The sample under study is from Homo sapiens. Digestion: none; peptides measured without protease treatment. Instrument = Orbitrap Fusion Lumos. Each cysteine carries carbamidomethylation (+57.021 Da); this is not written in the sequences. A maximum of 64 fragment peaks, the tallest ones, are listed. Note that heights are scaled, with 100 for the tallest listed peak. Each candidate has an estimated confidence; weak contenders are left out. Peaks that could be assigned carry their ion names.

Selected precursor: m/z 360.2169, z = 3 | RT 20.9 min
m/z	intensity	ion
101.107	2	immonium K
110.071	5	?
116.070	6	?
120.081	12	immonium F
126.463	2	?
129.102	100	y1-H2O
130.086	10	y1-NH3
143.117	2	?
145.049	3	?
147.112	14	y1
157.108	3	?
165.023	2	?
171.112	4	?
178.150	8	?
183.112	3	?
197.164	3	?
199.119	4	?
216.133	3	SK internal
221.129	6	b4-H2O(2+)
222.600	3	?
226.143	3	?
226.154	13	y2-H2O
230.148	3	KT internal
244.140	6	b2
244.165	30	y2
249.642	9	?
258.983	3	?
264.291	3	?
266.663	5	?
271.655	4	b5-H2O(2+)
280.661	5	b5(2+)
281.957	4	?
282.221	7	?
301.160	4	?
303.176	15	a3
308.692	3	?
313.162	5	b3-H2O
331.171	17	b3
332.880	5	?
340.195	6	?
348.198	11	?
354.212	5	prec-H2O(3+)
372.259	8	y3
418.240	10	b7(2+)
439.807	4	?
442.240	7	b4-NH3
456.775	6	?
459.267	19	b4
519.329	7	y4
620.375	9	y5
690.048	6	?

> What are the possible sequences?
RSSKTFKPK, probability 0.99

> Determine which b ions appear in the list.
b2, b3, b4, b5 and b7.

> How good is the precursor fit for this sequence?
m/z calculated: 360.2171. Resulting error: -0.6 ppm.

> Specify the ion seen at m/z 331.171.
That's b3 at m/z 331.171, in other words the first 3 residues (RSS), charge 1+.